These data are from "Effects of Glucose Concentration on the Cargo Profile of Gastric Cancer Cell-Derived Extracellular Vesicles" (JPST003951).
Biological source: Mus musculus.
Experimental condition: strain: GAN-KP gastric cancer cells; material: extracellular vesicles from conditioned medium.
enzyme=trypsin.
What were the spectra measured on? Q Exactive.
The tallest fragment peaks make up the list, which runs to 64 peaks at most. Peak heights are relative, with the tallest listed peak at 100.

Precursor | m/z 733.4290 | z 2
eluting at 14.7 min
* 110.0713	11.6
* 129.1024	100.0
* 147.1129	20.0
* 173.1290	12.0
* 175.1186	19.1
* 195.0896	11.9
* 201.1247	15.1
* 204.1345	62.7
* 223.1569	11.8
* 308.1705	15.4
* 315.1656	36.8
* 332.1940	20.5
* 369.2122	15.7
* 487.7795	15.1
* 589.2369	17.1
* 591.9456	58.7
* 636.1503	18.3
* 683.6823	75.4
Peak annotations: {"y_1": 147.1129, "y_2": 204.1345, "y_3": 332.1940, "y_1-H2O": 129.1024, "y_3-NH3": 315.1656, "internal GHI": 308.1705, "imm(H)": 110.0713}
Putative peptide: KQGHIVAISSIQGK
ID confidence: 0.60
Other candidates: -